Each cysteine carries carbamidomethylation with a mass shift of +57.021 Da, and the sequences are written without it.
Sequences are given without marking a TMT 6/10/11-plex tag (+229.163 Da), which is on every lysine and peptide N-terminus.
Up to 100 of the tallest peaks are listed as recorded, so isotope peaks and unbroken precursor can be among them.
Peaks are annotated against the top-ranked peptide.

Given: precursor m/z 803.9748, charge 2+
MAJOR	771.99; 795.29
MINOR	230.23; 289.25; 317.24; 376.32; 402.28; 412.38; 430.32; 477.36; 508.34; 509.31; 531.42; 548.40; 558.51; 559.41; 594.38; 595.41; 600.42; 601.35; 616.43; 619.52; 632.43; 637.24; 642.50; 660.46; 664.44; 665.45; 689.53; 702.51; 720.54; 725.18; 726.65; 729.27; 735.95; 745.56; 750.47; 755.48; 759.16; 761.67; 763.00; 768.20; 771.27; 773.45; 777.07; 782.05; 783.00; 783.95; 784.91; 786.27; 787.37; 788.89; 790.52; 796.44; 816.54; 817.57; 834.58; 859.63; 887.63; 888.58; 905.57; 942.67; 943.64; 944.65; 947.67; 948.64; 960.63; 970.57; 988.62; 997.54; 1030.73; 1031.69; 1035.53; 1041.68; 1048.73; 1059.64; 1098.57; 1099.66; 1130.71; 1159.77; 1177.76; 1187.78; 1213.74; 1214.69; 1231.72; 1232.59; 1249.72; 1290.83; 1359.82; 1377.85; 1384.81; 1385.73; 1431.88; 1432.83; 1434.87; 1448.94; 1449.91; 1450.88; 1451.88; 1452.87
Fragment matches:
317.24: b(1)
376.32: y(1)
430.32: b(2)
477.36: y(2)
548.40: y(3)
559.41: b(3)
619.52: y(4)
660.46: b(4)
720.54: y(5)
773.45: b(5)
795.29: precursor-H2O++
834.58: y(6)
887.63: b(6)
888.58: b(6) isotope
947.67: y(7)
948.64: y(7) isotope
988.62: b(7)
1048.73: y(8)
1059.64: b(8)
1130.71: b(9)
1177.76: y(9)
1231.72: b(10)
1232.59: b(10) isotope
1290.83: y(10)
Candidate: SLETLNTAATK
Posterior probability: 99%
Competing matches: -
Mods: only the fixed ones; Elemental formula: C64[13C]8H125N15[15N]2O23; Calculated mass: 1605.9343 Da; Precursor mass error: +0.4 ppm; Intensity explained: 38%; Cleavages seen: 10 of 10; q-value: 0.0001; Source protein: Spatacsin (SPG11, Q96JI7); Protein positions: 1578-1588; Organism: Homo sapiens; Precursor neutral mass: 1605.935 Da; Order taken from the database: none

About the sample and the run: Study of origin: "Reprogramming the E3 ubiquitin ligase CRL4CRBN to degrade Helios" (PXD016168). In terms of species, the sample is from Homo sapiens. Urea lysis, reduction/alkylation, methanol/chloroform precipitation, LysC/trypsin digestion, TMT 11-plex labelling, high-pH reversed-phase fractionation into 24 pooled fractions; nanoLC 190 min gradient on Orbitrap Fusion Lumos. Experimental condition: run type: fraction series; strain: Jurkat; material: cells; health: T-cell acute lymphoblastic leukemia cell line; time: 4 hours; tmt channels: vehicle (DMSO) x3, ALV1 1 µM, ALV2 1 µM; fraction: 17. The digest was prepared with trypsin. Mass spectrometer: Orbitrap Fusion Lumos. Fragmentation method: CID. Fragment masses are of low resolution, good to about 0.5 m/z.